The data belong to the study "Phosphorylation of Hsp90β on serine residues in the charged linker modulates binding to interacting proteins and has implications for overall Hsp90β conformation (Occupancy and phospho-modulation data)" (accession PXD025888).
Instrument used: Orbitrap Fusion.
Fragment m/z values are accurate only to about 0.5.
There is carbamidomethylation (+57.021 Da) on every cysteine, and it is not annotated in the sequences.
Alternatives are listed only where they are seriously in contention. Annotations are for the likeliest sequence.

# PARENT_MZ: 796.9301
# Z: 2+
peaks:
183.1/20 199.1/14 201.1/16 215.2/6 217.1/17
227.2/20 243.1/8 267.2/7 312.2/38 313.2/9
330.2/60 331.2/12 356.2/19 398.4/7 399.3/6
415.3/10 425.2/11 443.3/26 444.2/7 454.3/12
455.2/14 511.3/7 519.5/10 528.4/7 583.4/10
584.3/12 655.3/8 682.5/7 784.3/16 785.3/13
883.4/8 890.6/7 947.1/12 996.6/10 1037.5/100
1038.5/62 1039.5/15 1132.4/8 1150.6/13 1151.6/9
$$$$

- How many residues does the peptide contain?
  Number of residues: 14.

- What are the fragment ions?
  y4 454.3 | y5 583.4 | y6 682.5 | y9 1037.5 | y9^2 519.5 | y10 1150.6 | b2 201.1 | b3 330.2 | b4 443.3 | b2-H2O 183.1 | b3-H2O 312.2 | b4-H2O 425.2 | a4 415.3 | a5 528.4 | a8 883.4 | b4 iso1 444.2 | y9 iso1 1038.5 | y10 iso1 1151.6

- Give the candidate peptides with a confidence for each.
  LSELLPEEVEAEVK[Label:13C(6)15N(2)]
How sure: confident, 99%

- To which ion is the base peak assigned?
  The m/z 1037.5 peak is y9, meaning the last 9 residues (PEEVEAEVK), charge 1+.

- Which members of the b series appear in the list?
  b2, b3 and b4.